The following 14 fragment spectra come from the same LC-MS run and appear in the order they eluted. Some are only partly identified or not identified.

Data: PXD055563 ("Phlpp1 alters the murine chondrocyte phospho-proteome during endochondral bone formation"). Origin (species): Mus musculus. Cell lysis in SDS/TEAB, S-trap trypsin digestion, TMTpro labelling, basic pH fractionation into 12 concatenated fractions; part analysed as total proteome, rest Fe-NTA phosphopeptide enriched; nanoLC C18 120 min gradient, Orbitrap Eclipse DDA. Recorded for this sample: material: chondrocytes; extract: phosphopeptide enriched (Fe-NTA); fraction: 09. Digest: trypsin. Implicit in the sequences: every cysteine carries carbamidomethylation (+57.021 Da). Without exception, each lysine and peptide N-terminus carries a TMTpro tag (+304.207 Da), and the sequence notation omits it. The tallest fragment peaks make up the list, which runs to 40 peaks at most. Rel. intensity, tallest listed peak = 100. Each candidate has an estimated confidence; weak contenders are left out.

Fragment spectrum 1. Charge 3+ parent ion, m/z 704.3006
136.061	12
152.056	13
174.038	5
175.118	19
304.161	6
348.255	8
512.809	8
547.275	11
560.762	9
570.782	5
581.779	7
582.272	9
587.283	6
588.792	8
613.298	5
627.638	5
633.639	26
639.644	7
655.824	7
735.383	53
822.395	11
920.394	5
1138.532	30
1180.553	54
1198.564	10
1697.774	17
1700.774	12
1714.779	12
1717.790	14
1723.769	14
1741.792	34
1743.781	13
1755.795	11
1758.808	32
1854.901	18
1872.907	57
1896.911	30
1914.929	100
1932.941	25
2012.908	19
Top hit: ESVDSRDS[+79.9663]SHS[+79.9663]RER, 0.40 or ESVDSRDS[+79.9663]S[+79.9663]HSRER, 0.25 or ESVDSRDSS[+79.9663]HS[+79.9663]RER, 0.15
The fragments leave the site open.
Marked peaks under the best match: y1 175.118; y2 304.161; b4 735.383; b7²⁺ 547.275; b8-H3PO4²⁺ 581.779

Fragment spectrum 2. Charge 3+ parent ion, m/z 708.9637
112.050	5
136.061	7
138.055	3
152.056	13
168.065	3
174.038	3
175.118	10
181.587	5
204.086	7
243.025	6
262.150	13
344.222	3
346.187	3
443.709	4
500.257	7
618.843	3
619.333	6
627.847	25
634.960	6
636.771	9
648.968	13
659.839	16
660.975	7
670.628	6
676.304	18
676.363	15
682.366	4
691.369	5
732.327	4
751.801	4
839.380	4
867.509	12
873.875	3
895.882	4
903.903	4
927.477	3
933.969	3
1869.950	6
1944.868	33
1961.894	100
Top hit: RDDAS[+79.9663]MDRDDNQM[+15.9949]R, 0.55
Marked peaks: y1 175.118; b3 691.369; b3²⁺ 346.187; y4-CH4SO 500.257; b10-H3PO4²⁺ 732.327; precursor-H3PO4³⁺ 676.304

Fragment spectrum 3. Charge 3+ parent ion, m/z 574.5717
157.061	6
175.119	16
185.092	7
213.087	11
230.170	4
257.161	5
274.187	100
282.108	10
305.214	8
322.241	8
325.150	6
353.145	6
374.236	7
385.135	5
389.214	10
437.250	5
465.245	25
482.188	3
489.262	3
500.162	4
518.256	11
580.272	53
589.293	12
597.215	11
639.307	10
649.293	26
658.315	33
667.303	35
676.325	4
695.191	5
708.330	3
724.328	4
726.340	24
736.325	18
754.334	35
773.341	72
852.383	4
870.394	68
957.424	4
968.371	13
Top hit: CDSSPDS[+79.9663]AEDVR, 0.99
Chemical formula: C58[13C]7H106N17[15N]2O31PS
Mass error: -0.2 ppm
Explained intensity: 87%
Backbone bonds with an ion: 9 of 11
Order taken from the database: P5-S7
Marked peaks: y1 175.119; y2 274.187; y3 389.214; y4 518.256; y5 589.293; y8 968.371; b1 465.245; b2 580.272; b3 667.303; b4 754.334; y2-NH3 257.161; y6-H3PO4 658.315; y7-H3PO4 773.341; y8-H3PO4 870.394; y9-H3PO4 957.424; b3-H2O 649.293; b4-H2O 736.325; a1 437.250; a3 639.307; a4 726.340; SP internal 185.092; PD internal 213.087; PDS[+79.9663]AED internal 695.191; tag ion 305.214

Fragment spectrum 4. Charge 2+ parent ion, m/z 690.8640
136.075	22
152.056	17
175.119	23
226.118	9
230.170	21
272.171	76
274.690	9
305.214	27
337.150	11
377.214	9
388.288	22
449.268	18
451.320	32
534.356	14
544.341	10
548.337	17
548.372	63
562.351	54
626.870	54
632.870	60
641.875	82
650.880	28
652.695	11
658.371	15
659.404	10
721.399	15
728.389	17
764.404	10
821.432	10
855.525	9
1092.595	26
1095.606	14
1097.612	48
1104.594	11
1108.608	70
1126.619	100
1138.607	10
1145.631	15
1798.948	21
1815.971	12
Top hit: GSLPPVSS[+79.9663]PR, 0.90 or GSLPPVS[+79.9663]SPR, 0.05
The fragments leave the site open.
Chemical formula: C51[13C]7H99N14[15N]2O20P
Mass error: -0.0 ppm
Explained intensity: 31%
Backbone bonds with an ion: 6 of 9
Order taken from the database: G1-S2, P5-V6, S7-S8
Marked peaks under the best match: y1 175.119; y2 272.171; b2 449.268; b3 562.351; b4 659.404; b6 855.525; y7-H3PO4 721.399; b3-H2O 544.341; a3 534.356; precursor-H3PO4²⁺ 641.875; tag ion 305.214

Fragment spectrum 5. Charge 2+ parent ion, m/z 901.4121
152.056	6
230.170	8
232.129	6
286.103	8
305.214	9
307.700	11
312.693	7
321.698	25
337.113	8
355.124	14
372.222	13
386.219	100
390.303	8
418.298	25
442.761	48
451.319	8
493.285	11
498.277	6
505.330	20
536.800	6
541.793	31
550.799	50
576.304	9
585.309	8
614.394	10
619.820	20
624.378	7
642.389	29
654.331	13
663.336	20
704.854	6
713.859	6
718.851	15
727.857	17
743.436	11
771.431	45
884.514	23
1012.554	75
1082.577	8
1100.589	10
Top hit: ISHELESS[+79.9663]SSEVN, 0.40 or ISHELES[+79.9663]SSSEVN, 0.20 or ISHELESSS[+79.9663]SEVN, 0.20 or ISHELESSSS[+79.9663]EVN, 0.15
The fragments leave the site open.
Marked peaks under the best match: y2 232.129; b1 418.298; b2 505.330; b3 642.389; b4 771.431; b5 884.514; b7 1100.589; b7²⁺ 550.799; b3-H2O 624.378; b6-H2O²⁺ 498.277; b7-H2O 1082.577; b7-H2O²⁺ 541.793; b8-H3PO4²⁺ 585.309; a1 390.303; a3 614.394; a4 743.436; tag ion 305.214

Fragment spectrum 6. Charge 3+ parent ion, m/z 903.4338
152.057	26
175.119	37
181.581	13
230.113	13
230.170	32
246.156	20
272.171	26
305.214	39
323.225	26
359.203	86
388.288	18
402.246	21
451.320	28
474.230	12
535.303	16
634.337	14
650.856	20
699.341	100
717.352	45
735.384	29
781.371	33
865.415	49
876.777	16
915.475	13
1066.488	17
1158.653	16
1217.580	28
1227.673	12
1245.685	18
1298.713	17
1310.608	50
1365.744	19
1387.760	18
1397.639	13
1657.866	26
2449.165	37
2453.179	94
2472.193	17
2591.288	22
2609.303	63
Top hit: TEMDKSPFNSPS[+79.9663]PQDSPR, 0.95
Chemical formula: C100[13C]14H181N26[15N]4O41PS
Mass error: -0.5 ppm
Explained intensity: 43%
Backbone bonds with an ion: 8 of 17
Order taken from the database: T1-E2, M3-D4, K5-S6, P7-S12, P13-Q14
Marked peaks: y1 175.119; y2 272.171; y3 359.203; y4 474.230; y6 699.341; b2 535.303; b4 781.371; b6²⁺ 650.856; y8-H3PO4 865.415; y10-H3PO4 1066.488; y12-H3PO4 1310.608; y13-H3PO4 1397.639; y14-H3PO4²⁺ 915.475; tag ion 305.214

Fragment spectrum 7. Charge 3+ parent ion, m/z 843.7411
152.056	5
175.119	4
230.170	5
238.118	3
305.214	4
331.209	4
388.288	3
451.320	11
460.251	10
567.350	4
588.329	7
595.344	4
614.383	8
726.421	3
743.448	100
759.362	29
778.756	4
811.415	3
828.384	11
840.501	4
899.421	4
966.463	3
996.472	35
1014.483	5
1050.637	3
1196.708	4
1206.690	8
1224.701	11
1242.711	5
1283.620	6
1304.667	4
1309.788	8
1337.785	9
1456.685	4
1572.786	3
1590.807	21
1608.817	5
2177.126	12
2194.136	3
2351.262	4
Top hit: RAQT[+79.9663]PPISSLPAS[+79.9663]PSDEVGR, 0.99
Chemical formula: C95[13C]7H172N28[15N]2O40P2
Mass error: +0.7 ppm
Explained intensity: 69%
Backbone bonds with an ion: 4 of 19
Order taken from the database: R1-S13, P14-D16, V18-G19
Marked peaks: y1 175.119; y3 331.209; y4 460.251; y7 759.362; y8-H3PO4 828.384; y9-H3PO4 899.421; y10-H3PO4 996.472; y13-H3PO4 1283.620; y16-H3PO4 1590.807; b4-H3PO4 743.448; b5-H3PO4 840.501; b7-H3PO4 1050.637; b9-H3PO4 1224.701; b9-H2O 1304.667; b10-H3PO4 1337.785; PPISSL internal 595.344; tag ion 305.214

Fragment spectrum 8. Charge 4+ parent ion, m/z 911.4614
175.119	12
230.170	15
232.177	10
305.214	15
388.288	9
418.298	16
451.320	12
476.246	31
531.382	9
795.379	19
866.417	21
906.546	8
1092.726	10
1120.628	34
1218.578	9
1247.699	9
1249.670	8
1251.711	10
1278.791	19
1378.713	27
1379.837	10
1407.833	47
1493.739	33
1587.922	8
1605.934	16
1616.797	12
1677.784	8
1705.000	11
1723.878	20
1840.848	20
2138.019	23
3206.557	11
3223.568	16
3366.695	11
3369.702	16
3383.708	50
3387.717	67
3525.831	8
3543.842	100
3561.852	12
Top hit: LLKEGEEPTVYS[+79.9663]DDEEPKDETAR, 0.99
Chemical formula: C136[13C]21H252N31[15N]6O58P
Mass error: -0.2 ppm
Explained intensity: 44%
Backbone bonds with an ion: 13 of 22
Order taken from the database: K3-E4, G5-E6, P8-T9, Y11-D13, P17-D19, E20-A22
Marked peaks: y1 175.119; y4 476.246; y7 1120.628; y8 1249.670; y9 1378.713; y10 1493.739; b1 418.298; b2 531.382; b4 1092.726; b6 1278.791; b7 1407.833; b9 1605.934; b10 1705.000; y12-H3PO4 1677.784; y13-H3PO4 1840.848; y16-H3PO4 2138.019; b9-H2O 1587.922; a7 1379.837; tag ion 305.214

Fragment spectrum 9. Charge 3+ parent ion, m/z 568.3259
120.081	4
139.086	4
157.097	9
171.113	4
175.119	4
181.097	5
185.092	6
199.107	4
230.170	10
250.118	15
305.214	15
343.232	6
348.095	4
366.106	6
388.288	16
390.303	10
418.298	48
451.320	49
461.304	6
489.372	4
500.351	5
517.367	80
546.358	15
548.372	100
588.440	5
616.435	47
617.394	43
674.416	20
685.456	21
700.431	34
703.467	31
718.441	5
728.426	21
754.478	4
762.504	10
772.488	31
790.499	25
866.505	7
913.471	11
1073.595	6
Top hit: LVVSSPTS[+79.9663]PK, 0.98
Chemical formula: C61[13C]14H130N13[15N]4O24P
Mass error: -0.3 ppm
Explained intensity: 76%
Backbone bonds with an ion: 7 of 9
Order taken from the database: P6-S8
Marked peaks: y1 451.320; y2 548.372; y5 913.471; b1 418.298; b2 517.367; b3 616.435; b4 703.467; b5 790.499; y3-H3PO4 617.394; y4-H3PO4 718.441; b4-H2O 685.456; b5-H2O 772.488; a1 390.303; a2 489.372; a3 588.440; a5 762.504; SP-CO internal 157.097; PT-CO internal 171.113; PT-H2O internal 181.097; SP internal 185.092; PT internal 199.107; PTS[+79.9663]-H2O internal 348.095; PTS[+79.9663] internal 366.106; tag ion 305.214

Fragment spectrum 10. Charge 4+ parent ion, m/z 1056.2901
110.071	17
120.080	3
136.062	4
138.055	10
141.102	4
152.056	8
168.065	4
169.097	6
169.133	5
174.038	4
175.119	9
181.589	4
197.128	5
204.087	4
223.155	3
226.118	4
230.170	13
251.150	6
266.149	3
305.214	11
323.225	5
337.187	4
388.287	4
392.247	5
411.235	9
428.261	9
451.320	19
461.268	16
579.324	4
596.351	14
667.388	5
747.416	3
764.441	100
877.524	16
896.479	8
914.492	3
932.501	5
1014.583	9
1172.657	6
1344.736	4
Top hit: SS[+79.9663]PQLDPLRKS[+79.9663]PTM[+15.9949]EQAVQTASAHLPAPAPVGR, 0.60 or SSPQLDPLRKS[+79.9663]PT[+79.9663]M[+15.9949]EQAVQTASAHLPAPAPVGR, 0.20 or SS[+79.9663]PQLDPLRKSPT[+79.9663]M[+15.9949]EQAVQTASAHLPAPAPVGR, 0.10
The fragments leave the site open.
Marked peaks under the best match: y1 175.119; y4 428.261; y6 596.351; y7 667.388; y8 764.441; y9 877.524; y10 1014.583; y12 1172.657; y14 1344.736; b1 392.247; y4-NH3 411.235; y6-NH3 579.324; y8-NH3 747.416; b2-H3PO4 461.268; b6-H3PO4 914.492; PA-CO internal 141.102; PA internal 169.097; PV-CO internal 169.133; PV internal 197.128; HL-CO internal 223.155; PQ internal 226.118; HL internal 251.150; PAP internal 266.149; PAPA internal 337.187; imm. H 110.071; tag ion 305.214

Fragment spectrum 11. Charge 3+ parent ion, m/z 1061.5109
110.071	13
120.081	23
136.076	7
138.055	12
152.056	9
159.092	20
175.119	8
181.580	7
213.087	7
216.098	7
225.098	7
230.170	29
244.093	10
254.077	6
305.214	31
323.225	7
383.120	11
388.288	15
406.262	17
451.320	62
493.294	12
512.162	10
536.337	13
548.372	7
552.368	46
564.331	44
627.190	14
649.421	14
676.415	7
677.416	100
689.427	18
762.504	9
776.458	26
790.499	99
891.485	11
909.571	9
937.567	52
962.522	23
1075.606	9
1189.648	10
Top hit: TSALLFSS[+79.9663]DEEDQWNIADSHTK, 0.65 or TSALLFS[+79.9663]SDEEDQWNIADSHTK, 0.30
The fragments leave the site open.
Marked peaks under the best match: y1 451.320; y2 552.368; y3 689.427; y4 776.458; y5 891.485; y6 962.522; y7 1075.606; y8 1189.648; b1 406.262; b2 493.294; b3 564.331; b4 677.416; b5 790.499; b6 937.567; a3 536.337; a4 649.421; a5 762.504; a6 909.571; DQ-CO internal 216.098; SH internal 225.098; DQ internal 244.093; imm. H 110.071; imm. F 120.081; imm. W 159.092; tag ion 305.214

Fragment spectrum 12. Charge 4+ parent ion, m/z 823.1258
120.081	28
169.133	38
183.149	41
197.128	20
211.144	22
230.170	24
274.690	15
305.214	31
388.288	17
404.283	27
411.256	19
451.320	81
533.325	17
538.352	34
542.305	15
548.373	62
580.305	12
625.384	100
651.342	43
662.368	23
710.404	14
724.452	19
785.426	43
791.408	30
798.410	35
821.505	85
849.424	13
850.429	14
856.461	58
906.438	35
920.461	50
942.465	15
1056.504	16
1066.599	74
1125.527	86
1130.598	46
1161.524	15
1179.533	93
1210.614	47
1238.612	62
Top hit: VEEEDTGDPFGFDS[+79.9663]DDESLPVSSK, 0.40 or VEEEDTGDPFGFDSDDES[+79.9663]LPVSSK, 0.40 or VEEEDT[+79.9663]GDPFGFDSDDESLPVSSK, 0.05
The fragments leave the site open.
Marked peaks under the best match: y1 451.320; y2 538.352; y3 625.384; y4 724.452; y5 821.505; y5²⁺ 411.256; b1 404.283; b2 533.325; b3 662.368; b4 791.408; b5 906.438; b8 1179.533; b8-H2O 1161.524; imm. F 120.081; tag ion 305.214

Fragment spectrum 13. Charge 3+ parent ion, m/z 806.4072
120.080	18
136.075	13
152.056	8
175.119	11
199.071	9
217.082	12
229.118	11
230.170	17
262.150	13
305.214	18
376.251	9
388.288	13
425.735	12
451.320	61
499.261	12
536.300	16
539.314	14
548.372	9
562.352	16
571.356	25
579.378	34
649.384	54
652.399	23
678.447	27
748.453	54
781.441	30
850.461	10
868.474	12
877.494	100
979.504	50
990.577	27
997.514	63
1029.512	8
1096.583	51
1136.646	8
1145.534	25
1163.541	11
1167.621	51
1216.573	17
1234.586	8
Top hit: SGSIVELLAGGGSSCS[+79.9663]PVLSR, 0.70 or SGSIVELLAGGGSS[+79.9663]CSPVLSR, 0.15 or SGSIVELLAGGGS[+79.9663]SCSPVLSR, 0.10
The fragments leave the site open.
Marked peaks under the best match: y1 175.119; y2 262.150; y5 571.356; b3 536.300; b4 649.384; b5 748.453; b6 877.494; b7 990.577; y12-H3PO4 1145.534; y13-H3PO4 1216.573; tag ion 305.214

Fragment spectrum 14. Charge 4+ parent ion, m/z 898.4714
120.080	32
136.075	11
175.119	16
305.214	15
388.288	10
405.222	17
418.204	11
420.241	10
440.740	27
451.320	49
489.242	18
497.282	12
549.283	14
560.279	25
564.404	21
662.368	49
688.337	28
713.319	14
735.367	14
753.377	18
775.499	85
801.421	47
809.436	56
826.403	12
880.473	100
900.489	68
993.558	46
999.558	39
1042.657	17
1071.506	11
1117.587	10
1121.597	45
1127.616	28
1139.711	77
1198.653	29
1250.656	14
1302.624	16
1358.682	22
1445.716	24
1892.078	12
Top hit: TS[+79.9663]ASLSSANVSFYPPPSSSLSPPGLPNLK, 0.70 or T[+79.9663]SASLSSANVSFYPPPSSSLSPPGLPNLK, 0.15
The fragments leave the site open.
Marked peaks under the best match: y1 451.320; y2 564.404; y4 775.499; y7 1042.657; y8 1139.711; y16 1892.078; b10 1302.624; b4-H2O 713.319; b5-H2O 826.403; b8-H2O 1071.506; imm. F 120.080; imm. Y 136.075; tag ion 305.214
Probably mixed in: DELFALEQSCAQVVLQAANER, 3+, precursor 899.13. Ions: y1 175.119; y3 418.204; y4 489.242; b2 549.283; y5 560.279; b3 662.368; y6 688.337; y7 801.421; b4 809.436; b5 880.473; y8 900.489; b6 993.558; y9 999.558; y10 1127.616; y11 1198.653; b8 1250.656; y12 1358.682; y13 1445.716